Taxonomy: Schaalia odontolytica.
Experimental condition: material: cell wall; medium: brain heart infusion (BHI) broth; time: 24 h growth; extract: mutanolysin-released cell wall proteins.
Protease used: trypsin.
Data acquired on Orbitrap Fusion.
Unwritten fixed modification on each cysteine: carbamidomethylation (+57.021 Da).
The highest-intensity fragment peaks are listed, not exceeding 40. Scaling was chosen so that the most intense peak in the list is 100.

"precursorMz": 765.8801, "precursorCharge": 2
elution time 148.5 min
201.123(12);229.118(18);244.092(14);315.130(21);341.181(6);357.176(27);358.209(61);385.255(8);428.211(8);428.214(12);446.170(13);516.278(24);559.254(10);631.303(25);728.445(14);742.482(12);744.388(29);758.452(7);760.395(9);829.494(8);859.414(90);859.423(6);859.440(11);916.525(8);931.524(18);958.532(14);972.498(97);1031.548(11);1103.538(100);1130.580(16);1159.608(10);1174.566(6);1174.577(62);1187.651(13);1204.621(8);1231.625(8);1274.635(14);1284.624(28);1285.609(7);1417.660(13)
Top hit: NAADGADSTPFVPLR
How sure: 90%
Could also be: none in contention
Modified residues: none; Calculated monoisotopic mass: 1529.7474 Da; Bond coverage: 7 of 14; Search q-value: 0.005; Precursor neutral mass: 1529.746 Da; Residues the ladder does not order: N1-A3, G5-A6, P10-V12, P13-R15
Marked peaks: 385.26: y3, 728.45: y6, 829.49: y7, 916.53: y8, 1031.55: y9, 516.28: y9^2, 1159.61: y11, 1274.64: y12